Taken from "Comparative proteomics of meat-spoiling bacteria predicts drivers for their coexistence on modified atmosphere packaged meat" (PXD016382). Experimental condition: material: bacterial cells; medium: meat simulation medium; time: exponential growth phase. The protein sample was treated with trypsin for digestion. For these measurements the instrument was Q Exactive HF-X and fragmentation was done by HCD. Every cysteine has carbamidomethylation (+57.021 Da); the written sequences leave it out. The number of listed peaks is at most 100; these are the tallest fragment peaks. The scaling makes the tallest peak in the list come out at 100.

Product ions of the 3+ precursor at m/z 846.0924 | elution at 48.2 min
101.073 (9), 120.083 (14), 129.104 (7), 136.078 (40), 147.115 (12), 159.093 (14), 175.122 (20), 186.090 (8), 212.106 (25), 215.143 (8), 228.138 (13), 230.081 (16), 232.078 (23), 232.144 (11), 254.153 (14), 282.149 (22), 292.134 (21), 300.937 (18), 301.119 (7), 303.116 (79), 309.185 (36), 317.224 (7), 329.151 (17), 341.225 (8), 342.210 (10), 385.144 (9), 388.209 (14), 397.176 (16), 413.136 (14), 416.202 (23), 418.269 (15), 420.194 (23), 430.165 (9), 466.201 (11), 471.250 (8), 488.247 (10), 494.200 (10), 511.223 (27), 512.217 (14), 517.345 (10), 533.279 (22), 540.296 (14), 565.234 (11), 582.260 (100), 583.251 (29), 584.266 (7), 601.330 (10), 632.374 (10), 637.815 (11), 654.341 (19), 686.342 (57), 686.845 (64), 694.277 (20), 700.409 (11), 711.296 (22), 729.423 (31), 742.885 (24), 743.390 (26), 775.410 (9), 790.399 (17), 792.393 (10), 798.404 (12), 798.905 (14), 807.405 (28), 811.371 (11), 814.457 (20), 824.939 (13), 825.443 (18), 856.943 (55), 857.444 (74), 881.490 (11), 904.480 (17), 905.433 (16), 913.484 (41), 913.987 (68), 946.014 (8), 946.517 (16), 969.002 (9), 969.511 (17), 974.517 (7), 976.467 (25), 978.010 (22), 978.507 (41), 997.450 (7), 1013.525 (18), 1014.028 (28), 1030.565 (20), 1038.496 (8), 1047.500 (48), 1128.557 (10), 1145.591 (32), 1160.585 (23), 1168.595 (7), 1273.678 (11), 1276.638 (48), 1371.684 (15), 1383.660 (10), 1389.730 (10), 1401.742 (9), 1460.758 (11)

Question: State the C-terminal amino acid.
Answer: R = arginine.

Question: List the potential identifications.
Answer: [Gln->pyro-Glu]-QAVDNAEIVELPHVM[Oxidation]VHDEVHR
Reliability: 99%
Runners-up: none in contention

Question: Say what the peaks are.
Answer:
imm(Q): 101.073
y1: 175.122
a3: 254.153
b3: 282.149
internal-DNA: 301.119
internal-VDN: 329.151
internal-EIV: 342.210
b4: 397.176
internal-DNAE: 430.165
internal-EIVE: 471.250
b5-17: 494.200
b5: 511.223
y4: 540.296
b6-17: 565.234
b6: 582.260
y10^2: 637.815
y11-64^2: 654.341
y11^2: 686.342
y11^2 M+1: 686.845
b7-17: 694.277
b7: 711.296
y12^2: 742.885
y12^2 M+1: 743.390
y13-64^2: 775.410
y6: 792.393
y13-18^2: 798.404
y13-18^2 M+1: 798.905
y13^2: 807.405
y14-64^2: 824.939
y14-64^2 M+1: 825.443
y14^2: 856.943
y14^2 M+1: 857.444
y15-64^2: 881.490
y15-18^2: 904.480
y15^2: 913.484
y15^2 M+1: 913.987
y16-18^2: 969.002
y16-18^2 M+1: 969.511
y16^2: 978.010
y16^2 M+1: 978.507
y17^2: 1013.525
y17^2 M+1: 1014.028
y8: 1038.496
y20-18^2: 1168.595
y11: 1371.684
Probable second peptide in the scan: YQQLIAADGGVVMDGR (2+, m/z 846.93): y2 232.144, b2 292.134, b3 420.194, b4 533.279, y8 790.399, y9 905.433, y10 976.467, y11 1047.500, y12 1160.585, y13 1273.678, y14 1401.742